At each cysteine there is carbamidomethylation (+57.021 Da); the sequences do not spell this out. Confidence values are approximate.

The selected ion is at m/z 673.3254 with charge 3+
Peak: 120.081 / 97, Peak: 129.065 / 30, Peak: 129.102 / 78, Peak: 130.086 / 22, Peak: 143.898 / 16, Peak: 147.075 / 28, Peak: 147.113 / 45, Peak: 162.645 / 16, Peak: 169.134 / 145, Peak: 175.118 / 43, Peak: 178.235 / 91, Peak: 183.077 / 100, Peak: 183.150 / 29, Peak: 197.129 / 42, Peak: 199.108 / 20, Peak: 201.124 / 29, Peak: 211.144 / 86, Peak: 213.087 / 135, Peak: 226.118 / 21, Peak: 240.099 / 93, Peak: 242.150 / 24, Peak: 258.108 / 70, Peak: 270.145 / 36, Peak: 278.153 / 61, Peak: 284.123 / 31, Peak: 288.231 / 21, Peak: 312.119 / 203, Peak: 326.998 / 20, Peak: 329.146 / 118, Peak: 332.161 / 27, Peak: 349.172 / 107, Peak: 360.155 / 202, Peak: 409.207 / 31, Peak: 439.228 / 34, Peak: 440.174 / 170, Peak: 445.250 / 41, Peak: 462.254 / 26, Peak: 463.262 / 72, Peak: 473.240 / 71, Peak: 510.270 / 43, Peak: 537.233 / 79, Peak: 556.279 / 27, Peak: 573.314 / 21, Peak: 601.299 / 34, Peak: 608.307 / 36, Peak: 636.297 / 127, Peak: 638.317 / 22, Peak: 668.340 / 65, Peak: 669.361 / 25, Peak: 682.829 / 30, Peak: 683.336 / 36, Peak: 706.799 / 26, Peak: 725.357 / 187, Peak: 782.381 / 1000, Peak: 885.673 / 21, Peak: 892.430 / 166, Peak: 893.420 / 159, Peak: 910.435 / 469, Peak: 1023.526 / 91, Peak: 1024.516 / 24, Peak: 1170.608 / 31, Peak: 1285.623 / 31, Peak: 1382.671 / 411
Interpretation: (pyro)-QAEQPVPDFLQGGGTATYR
Confidence: 99%
PTMs: cyclisation to pyroglutamate on the N-terminus
Chemical formula: C89H132N24O30
Precursor error: +0.1 ppm
Share of listed intensity explained: 82%
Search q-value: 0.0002
Precursor neutral mass: 2016.954 Da
Stretches of unproven order: Q1-A2, G14-T15, T17-Y18
Peak annotations: 120.081 Imm-F | 169.134 PV-CO internal | 175.118 y1 | 183.077 b2 | 197.129 PV internal | 213.087 PD internal | 226.118 QP internal | 240.099 EQ-H2O internal | 242.150 LQ internal | 258.108 EQ internal | 284.123 a3 | 312.119 b3 | 329.146 AEQ internal | 360.155 PDF internal | 409.207 PVPD internal | 439.228 y3 | 440.174 b4 | 473.240 PDFL internal | 510.270 y4 | 537.233 b5 | 556.279 PVPDF internal | 601.299 PDFLQ internal | 608.307 a6 | 636.297 b6 | 668.340 y6 | 669.361 PVPDFL internal | 682.829 y13-H2O²⁺ | 683.336 y13-NH3²⁺ | 725.357 y7 | 782.381 y8 | 892.430 y9-H2O | 893.420 y9-NH3 | 910.435 y9 | 1023.526 y10 | 1170.608 y11 | 1285.623 y12 | 1382.671 y13

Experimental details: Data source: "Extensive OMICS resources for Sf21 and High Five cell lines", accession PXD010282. The study's record names Spodoptera frugiperda and Trichoplusia ni. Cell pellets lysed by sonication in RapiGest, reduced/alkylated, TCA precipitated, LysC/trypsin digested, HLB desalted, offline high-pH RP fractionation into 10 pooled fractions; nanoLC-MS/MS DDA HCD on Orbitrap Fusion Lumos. Sample details: strain: High Five; material: cells; extract: tryptic peptides, high pH reversed-phase prefractionated; method: MaxQuant Andromeda peak list, HCD FTMS. Proteins were proteolysed with trypsin. The peak lists were processed by MaxQuant, which moves fragments of known charge to their 1+ m/z.